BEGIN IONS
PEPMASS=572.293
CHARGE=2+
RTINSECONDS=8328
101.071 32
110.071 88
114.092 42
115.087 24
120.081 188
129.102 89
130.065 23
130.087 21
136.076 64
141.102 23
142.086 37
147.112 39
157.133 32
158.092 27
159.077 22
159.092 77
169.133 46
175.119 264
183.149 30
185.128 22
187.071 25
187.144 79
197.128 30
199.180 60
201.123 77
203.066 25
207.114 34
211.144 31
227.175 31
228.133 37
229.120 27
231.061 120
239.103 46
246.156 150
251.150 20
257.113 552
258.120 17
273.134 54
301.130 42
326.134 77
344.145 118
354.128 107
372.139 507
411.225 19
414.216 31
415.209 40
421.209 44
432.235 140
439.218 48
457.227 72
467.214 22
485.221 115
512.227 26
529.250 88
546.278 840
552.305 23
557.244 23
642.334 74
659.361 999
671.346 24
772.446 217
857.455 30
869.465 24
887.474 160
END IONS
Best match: [Formyl]-LDDLINWAR (85%)
Monoisotopic mass: 1142.5720 Da
Explained intensity: 79%
Bond coverage: 8 of 8
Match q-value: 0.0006
Protein match: NADH dehydrogenase [ubiquinone] iron-sulfur protein 7, mitochondrial (Ndufs7, Q9DC70)
Location: 78-86
Observed mass: 1142.571 Da
Order not shown by the fragments: none
Explained peaks: 114.092 a1; 142.086 b1; 158.092 y1-17; 159.092 Imm-W; 175.119 y1; 199.180 internal-LI-28; 203.066 internal-DD-28; 227.175 internal-LI; 228.133 internal-IN; 229.120 a2; 231.061 internal-DD; 239.103 b2-18; 246.156 y2; 257.113 b2; 273.134 internal-NW-28; 301.130 internal-NW; 344.145 a3; 354.128 b3-18; 372.139 b3; 414.216 internal-INW; 415.209 y3-17; 432.235 y3; 457.227 a4; 467.214 b4-18; 485.221 b4; 529.250 y4-17; 546.278 y4; 642.334 y5-17; 659.361 y5; 772.446 y6; 869.465 y7-18; 887.474 y7

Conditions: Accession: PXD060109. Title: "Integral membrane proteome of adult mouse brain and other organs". This sample is of Mus musculus origin. Experimental condition: genotype: wild type; material: kidney; extract: integral membrane fraction (carbonate-extracted); time: adult. Digestion: trypsin.